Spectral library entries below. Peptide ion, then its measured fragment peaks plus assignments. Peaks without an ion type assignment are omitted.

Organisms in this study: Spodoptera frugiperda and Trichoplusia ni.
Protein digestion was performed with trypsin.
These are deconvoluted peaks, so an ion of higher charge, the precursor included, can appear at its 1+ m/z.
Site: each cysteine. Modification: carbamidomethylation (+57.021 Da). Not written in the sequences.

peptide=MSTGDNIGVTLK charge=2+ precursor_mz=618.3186
129.102 / 11 [y(1)-18] | 130.086 / 6 [y(1)-17] |
147.113 / 14 [y(1)] | 159.077 / 8 [int. TG] |
191.085 / 46 [a(2)] | 201.069 / 9 [b(2)-18] |
219.080 / 29 [b(2)] | 260.198 / 11 [y(2)] |
302.118 / 8 [b(3)-18] | 361.246 / 52 [y(3)] |
460.311 / 10 [y(4)] | 500.278 / 8 [y(10)-18(2+)] |
517.333 / 70 [y(5)] | 630.419 / 13 [y(6)] |
744.468 / 23 [y(7)] | 859.493 / 43 [y(8)] |
916.506 / 100 [y(9)] | 1017.563 / 83 [y(10)] |
1104.592 / 86 [y(11)]
Posterior probability: 0.99

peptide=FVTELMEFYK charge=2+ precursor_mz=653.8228
120.081 / 49 [Imm-F] | 129.103 / 3 [y(1)-18] |
130.087 / 2 [y(1)-17] | 136.076 / 2 [Imm-Y] |
147.113 / 5 [y(1)] | 201.124 / 2 [int. VT] |
203.103 / 6 [int. TE-28] | 213.088 / 1 [int. TE-18] |
219.150 / 75 [a(2)] | 231.098 / 11 [int. TE] |
243.135 / 1 [int. EL] | 245.133 / 2 [int. LM] |
247.144 / 21 [b(2)] | 261.091 / 4 [int. ME] |
277.118 / 2 [int. EF] | 292.166 / 1 [y(2)-18] |
310.177 / 11 [y(2)] | 326.172 / 1 [int. TEL-18] |
330.183 / 2 [b(3)-18] | 344.182 / 9 [int. TEL] |
348.192 / 4 [b(3)] | 356.165 / 1 [int. ELM-18] |
374.175 / 5 [int. ELM] | 408.159 / 6 [int. MEF] |
440.184 / 1 [int. EFY] | 457.246 / 17 [y(3)] |
459.226 / 2 [b(4)-18] | 475.225 / 3 [int. TELM] |
477.237 / 1 [b(4)] | 503.217 / 2 [int. ELME] |
521.242 / 2 [int. LMEF] | 568.277 / 3 [y(4)-18] |
586.287 / 13 [y(4)] | 717.328 / 22 [y(5)] |
830.413 / 33 [y(6)] | 832.399 / 1 [b(7)-18] |
941.447 / 4 [y(7)-18] | 959.455 / 19 [y(7)] |
1042.495 / 4 [y(8)-18] | 1060.504 / 100 [y(8)] |
1141.568 / 3 [y(9)-18] | 1159.571 / 9 [y(9)]
Posterior probability: 0.99

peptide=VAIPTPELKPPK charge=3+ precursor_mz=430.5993
129.102 / 11 [y(1)-18] | 130.086 / 4 [y(1)-17] |
143.118 / 12 [a(2)] | 147.113 / 9 [y(1)] |
171.113 / 45 [b(2)] | 181.098 / 2 [int. PT-18] |
199.108 / 21 [int. PT] | 211.144 / 3 [int. IP] |
226.155 / 6 [y(2)-18] | 227.102 / 6 [int. PE] |
242.187 / 4 [int. LK] | 244.166 / 27 [y(2)] |
282.180 / 2 [int. AIP] | 284.198 / 1 [b(3)] |
323.207 / 4 [y(3)-18] | 340.186 / 7 [int. PEL] |
341.220 / 42 [y(3)] | 468.281 / 7 [int. PELK] |
469.308 / 3 [y(4)] | 560.344 / 2 [y(10)(2+)] |
582.394 / 6 [y(5)] | 711.437 / 6 [y(6)] |
790.482 / 10 [y(7)-18] | 808.494 / 100 [y(7)] |
909.538 / 5 [y(8)] | 1006.592 / 11 [y(9)]
Posterior probability: 0.99